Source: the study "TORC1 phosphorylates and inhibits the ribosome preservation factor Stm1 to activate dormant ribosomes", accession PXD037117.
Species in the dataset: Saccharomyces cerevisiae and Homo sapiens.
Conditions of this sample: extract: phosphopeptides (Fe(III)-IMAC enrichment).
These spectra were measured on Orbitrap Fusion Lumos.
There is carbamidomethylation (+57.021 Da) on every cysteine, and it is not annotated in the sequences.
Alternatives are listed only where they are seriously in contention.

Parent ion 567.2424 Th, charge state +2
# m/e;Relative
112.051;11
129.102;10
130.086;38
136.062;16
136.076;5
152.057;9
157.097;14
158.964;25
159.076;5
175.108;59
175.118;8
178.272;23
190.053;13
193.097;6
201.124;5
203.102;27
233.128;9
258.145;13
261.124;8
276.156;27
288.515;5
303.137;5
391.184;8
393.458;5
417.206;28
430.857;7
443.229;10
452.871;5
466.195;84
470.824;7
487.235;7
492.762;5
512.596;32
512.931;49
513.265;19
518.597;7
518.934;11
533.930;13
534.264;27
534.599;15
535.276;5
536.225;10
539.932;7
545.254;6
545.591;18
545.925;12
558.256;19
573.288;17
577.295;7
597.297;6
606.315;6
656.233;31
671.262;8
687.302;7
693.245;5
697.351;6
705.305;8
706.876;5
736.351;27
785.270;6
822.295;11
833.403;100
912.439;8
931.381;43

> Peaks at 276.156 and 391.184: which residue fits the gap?
The observed gap, 115.028, agrees with the residue mass of aspartate (D), 115.027.

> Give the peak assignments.
276.156 = y(2) +EK | 391.184 = y(3) +D | 671.262 = y(5) +S(ph)I | 931.381 = y(7) +PY | 466.195 = y(7)++ | 203.102 = b(2) +TT | 129.102 = y(1)-H2O | 130.086 = y(1)-NH3 | 258.145 = y(2)-H2O | 487.235 = y(4)-NH3 | 573.288 = y(5)-H3PO4 | 736.351 = y(6)-H3PO4 | 833.403 = y(7)-H3PO4 | 417.206 = y(7)-H3PO4++ | 175.108 = a(2) | 233.128 = int. PY-CO | 261.124 = int. PY | 656.233 = int. PYS(ph)ID | 785.270 = int. PYS(ph)IDE | 136.076 = immonium Y

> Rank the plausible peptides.
TTPYS(ph)IDEK (confidence 0.99)

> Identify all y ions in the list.
y2, y3, y5 and y7.